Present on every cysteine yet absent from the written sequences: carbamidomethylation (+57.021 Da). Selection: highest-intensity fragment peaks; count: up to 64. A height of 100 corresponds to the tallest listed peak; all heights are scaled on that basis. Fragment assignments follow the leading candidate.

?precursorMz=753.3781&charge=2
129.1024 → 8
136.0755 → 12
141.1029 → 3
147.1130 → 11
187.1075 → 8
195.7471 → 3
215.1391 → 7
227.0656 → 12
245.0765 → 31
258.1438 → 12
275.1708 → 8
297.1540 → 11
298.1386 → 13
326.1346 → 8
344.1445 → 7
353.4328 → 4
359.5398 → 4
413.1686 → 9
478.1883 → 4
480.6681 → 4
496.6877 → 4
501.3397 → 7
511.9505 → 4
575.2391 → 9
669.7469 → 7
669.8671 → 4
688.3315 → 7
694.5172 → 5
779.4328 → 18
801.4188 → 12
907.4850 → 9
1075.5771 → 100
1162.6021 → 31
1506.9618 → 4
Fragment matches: y1 +K at 147.1130; y2 +Q at 275.1708; y4 +LI at 501.3397; y6 +YD at 779.4328; y7 +Q at 907.4850; y9 +PA at 1075.5771; y10 +S at 1162.6021; b2 +ED at 245.0765; b3 +V at 344.1445; y1-H2O at 129.1024; y2-NH3 at 258.1438; b2-H2O at 227.0656; b3-H2O at 326.1346; b4-H2O at 413.1686; internal VS at 187.1075; internal PAQ at 297.1540; internal PAQYDL at 688.3315; imm(Y) at 136.0755
Match: EDVSPAQYDLIQK - 0.99
Monoisotopic mass: 1504.7409 Da | Backbone bonds with an ion: 8 of 12 | Protein match: Uncharacterized protein (Fjoh_2853, A5FFZ4) | Taxon: Flavobacterium johnsoniae | Residues whose order the peaks leave open: E1-D2, P5-A6, Y8-D9

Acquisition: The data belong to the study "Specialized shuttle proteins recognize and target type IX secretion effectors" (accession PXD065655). The sample originates from Flavobacterium johnsoniae. Recorded for this sample: strain: CJ1827 (streptomycin-resistant derivative of ATCC 17061); material: cell lysate; medium: Casitone Yeast Extract (CYE); extract: anti-GFP co-immunoprecipitation after DSSO cross-linking. Protein digestion was performed with trypsin. Mass spectrometer: Q Exactive Plus. Fragments with a clear isotope pattern were recalculated as singly charged ions.